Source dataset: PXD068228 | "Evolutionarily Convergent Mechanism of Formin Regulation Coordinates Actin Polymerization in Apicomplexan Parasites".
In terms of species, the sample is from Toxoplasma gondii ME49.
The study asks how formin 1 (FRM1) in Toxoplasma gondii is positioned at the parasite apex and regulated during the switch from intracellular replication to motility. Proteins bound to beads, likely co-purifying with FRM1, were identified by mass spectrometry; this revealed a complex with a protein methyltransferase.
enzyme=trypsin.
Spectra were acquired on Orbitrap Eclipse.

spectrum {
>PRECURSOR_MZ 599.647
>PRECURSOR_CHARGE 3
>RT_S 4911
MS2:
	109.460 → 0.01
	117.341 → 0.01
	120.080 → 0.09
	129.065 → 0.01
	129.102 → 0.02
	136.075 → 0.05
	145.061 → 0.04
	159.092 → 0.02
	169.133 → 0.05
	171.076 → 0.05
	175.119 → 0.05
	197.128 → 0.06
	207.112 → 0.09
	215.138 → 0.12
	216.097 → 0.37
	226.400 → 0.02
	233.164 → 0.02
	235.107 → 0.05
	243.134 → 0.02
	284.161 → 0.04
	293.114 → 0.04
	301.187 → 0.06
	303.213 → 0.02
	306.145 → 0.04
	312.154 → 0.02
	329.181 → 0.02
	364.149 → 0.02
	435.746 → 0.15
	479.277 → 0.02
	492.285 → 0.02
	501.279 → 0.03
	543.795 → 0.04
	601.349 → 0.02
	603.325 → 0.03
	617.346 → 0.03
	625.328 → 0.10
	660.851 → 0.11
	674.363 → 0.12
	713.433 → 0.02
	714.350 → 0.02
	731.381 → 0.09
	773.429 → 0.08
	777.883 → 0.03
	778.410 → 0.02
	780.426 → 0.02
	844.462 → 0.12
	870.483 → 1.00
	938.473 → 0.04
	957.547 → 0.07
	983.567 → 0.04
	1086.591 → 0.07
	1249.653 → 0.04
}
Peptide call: EISFAYEILNNAEKR (confidence 0.99)
Chemical formula: C80H125N21O26
Theoretical neutral mass: 1795.9105 Da
Bonds covered: 9 of 14
Protein's organism: Toxoplasma gondii
Order not shown by the fragments: E1-I2, S3-F4, N10-E13
Labelled peaks: 120.080 imm F | 136.075 imm Y | 175.119 y1+ | 215.138 a2+ | 243.134 b2+ | 303.213 y2+ | 306.145 internal-SFA | 312.154 b3-H2O+ | 329.181 internal-AEK | 364.149 internal-AYE | 479.277 y8++ | 543.795 y9++ | 625.328 y10++ | 660.851 y11++ | 714.350 y6-NH3+ | 731.381 y6+ | 844.462 y7+ | 957.547 y8+ | 1086.591 y9+ | 1249.653 y10+